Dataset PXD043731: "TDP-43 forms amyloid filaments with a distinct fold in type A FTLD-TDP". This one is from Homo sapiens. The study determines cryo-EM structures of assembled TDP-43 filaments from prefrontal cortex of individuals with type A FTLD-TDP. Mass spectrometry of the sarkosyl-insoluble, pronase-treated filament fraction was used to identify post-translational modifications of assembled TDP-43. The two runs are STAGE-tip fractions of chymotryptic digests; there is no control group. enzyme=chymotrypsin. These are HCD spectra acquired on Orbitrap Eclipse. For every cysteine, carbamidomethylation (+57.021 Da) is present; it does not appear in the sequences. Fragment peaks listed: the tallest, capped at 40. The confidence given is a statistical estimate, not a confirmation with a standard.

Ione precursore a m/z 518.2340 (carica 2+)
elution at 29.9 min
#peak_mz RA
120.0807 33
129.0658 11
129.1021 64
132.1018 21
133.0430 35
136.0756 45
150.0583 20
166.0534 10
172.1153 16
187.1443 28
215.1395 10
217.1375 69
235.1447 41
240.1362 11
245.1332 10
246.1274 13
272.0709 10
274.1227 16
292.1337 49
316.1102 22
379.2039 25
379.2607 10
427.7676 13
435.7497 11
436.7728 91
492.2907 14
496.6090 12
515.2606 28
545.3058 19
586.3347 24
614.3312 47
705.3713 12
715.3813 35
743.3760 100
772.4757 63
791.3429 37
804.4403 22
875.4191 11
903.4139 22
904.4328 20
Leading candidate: MISTSISHC - about even, 40%
Measured neutral mass: 1034.453 Da
Annotation: 133.0430 [imm. C(cam)] | 217.1375 [a2+] | 245.1332 [b2+] | 316.1102 [y2+] | 791.3429 [y7+] | 904.4328 [y8+]